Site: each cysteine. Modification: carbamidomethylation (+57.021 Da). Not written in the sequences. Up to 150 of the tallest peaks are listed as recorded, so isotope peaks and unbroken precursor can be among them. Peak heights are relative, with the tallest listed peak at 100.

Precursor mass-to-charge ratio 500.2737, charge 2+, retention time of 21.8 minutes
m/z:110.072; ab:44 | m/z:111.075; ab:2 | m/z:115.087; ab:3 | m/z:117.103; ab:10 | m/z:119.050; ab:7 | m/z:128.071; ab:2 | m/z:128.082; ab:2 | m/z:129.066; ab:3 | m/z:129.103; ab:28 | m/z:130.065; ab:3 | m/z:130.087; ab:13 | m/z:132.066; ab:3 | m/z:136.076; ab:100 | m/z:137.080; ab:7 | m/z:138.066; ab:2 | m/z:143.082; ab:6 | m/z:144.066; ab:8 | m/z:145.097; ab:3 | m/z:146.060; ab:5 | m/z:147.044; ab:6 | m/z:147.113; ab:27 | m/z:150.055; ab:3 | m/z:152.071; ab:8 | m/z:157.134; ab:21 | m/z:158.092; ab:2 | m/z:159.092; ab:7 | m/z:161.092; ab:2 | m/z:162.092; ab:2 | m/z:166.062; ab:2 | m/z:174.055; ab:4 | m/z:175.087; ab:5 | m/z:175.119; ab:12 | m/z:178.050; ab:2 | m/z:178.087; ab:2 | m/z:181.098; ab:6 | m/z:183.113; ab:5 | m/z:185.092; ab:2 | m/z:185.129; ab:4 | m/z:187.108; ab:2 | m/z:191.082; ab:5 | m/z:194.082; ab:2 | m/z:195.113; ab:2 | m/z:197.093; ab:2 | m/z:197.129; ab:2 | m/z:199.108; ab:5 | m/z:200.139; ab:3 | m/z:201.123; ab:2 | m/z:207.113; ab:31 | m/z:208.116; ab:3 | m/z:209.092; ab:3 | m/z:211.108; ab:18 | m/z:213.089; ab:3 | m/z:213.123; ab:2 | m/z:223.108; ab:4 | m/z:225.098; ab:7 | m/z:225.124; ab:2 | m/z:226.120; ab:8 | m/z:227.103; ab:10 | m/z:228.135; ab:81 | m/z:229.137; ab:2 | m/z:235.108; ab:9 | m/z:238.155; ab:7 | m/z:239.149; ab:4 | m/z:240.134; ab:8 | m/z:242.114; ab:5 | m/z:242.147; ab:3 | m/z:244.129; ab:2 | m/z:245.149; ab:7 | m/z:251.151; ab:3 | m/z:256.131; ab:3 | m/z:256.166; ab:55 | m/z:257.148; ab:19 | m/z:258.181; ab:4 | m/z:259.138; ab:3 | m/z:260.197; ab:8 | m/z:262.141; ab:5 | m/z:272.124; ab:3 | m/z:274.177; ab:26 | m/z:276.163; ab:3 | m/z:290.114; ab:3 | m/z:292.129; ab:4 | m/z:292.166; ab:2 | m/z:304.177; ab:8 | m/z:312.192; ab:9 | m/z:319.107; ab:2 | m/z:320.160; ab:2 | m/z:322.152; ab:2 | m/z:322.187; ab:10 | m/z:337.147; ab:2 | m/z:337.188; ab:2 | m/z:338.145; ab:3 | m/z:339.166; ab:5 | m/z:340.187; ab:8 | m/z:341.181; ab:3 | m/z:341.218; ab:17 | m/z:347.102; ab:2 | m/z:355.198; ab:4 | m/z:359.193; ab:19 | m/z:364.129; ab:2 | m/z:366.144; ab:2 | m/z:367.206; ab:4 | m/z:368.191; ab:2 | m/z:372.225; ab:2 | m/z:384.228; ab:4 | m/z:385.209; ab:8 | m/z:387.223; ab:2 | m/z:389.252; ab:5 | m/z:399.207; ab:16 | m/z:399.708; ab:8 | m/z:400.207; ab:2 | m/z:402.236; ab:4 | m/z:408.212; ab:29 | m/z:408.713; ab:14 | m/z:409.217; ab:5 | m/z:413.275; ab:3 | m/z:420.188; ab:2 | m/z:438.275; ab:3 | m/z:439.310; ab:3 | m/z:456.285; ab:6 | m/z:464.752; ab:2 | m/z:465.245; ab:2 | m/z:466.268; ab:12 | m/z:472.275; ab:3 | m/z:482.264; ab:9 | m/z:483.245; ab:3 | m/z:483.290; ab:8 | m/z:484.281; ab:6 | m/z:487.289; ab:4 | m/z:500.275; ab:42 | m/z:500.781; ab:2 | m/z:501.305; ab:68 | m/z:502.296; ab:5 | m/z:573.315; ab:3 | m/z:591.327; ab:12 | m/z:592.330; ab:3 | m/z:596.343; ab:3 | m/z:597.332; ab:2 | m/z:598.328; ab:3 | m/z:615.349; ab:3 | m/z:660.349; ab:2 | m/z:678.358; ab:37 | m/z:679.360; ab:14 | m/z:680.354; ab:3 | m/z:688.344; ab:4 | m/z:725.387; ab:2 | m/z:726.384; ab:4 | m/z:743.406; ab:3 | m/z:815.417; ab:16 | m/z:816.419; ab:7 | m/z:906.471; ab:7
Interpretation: AIHSW[+15.9949]LTR, probability 90%
PTMs: oxidation on W5
Chemical formula: C45H70N14O12
Calculated monoisotopic mass: 998.5298 Da
Share of listed intensity explained: 26%
Bonds covered: 6 of 7
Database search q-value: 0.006
Protein: Proteasome subunit beta type-4 (PSMB4, P28070)
Position in protein: 132-139
Organism: Homo sapiens
Observed mass: 998.533 Da
Residues the ladder does not order: L6-T7
Assignments: 110.072 is imm H, 500.275 is precursor++, 678.358 is y5, 408.212 is y6++, 157.134 is a2, 815.417 is y6, 399.207 is y6-H2O++, 679.360 is y5 isotope, 408.713 is y6++ isotope, 175.119 is y1, 591.327 is y4, 322.187 is b3, 304.177 is b3-H2O, 399.708 is y6-H2O++ isotope, 159.092 is imm W, 816.419 is y6 isotope, 409.217 is y6++ 2nd isotope, 389.252 is y3, 185.129 is b2, 592.330 is y4 isotope, 573.315 is y4-H2O, 259.138 is y2-NH3, 660.349 is y5-H2O, 158.092 is y1-NH3, 372.225 is y3-NH3, 111.075 is imm H isotope, 500.781 is precursor++ isotope, 464.752 is y7++, 400.207 is y6-H2O++ 2nd isotope

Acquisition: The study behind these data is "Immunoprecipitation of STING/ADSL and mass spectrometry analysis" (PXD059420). The sample material stems from Homo sapiens. The study looks for proteins that interact with STING under hypoxia in a breast cancer cell line, using anti-Flag immunoprecipitation of Flag-STING followed by gel separation and LC-MS/MS. It also maps phosphorylation of purified ADSL by IKKβ in an in vitro kinase assay. The sample: strain: BT-549; material: cells; genotype: Flag-STING expression; treatment: anti-Flag immunoprecipitation. Digest: trypsin. Spectra were recorded on LTQ Orbitrap Elite using HCD fragmentation.